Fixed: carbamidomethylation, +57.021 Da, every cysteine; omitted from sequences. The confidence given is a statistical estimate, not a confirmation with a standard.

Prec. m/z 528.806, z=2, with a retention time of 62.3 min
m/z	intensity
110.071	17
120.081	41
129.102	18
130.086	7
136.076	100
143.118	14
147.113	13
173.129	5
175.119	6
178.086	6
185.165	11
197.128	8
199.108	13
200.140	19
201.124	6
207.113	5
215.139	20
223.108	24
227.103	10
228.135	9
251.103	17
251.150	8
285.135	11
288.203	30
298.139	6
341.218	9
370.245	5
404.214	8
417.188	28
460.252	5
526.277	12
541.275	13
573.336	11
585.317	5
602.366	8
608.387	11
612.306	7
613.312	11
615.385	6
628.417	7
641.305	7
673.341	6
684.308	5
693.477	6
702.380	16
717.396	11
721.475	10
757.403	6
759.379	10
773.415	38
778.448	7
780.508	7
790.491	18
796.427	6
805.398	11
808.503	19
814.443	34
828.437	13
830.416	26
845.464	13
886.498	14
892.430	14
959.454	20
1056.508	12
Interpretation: GIIAEIGDIR, 99%
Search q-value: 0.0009 | Precursor neutral mass: 1055.597 Da | Stretches of unproven order: G1-I2, G7-D8
Peak annotations:
| m/z | ion |
|---|---|
| 143.12 | a2 |
| 175.12 | y1 |
| 288.20 | y2 |
| 460.25 | y4 |
| 573.34 | y5 |
| 702.38 | y6 |
| 773.42 | y7 |
| 886.50 | y8 |

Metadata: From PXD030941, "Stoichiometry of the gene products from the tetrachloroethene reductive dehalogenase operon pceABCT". The enzyme used for digestion was trypsin. Data acquired on Orbitrap Exploris 480.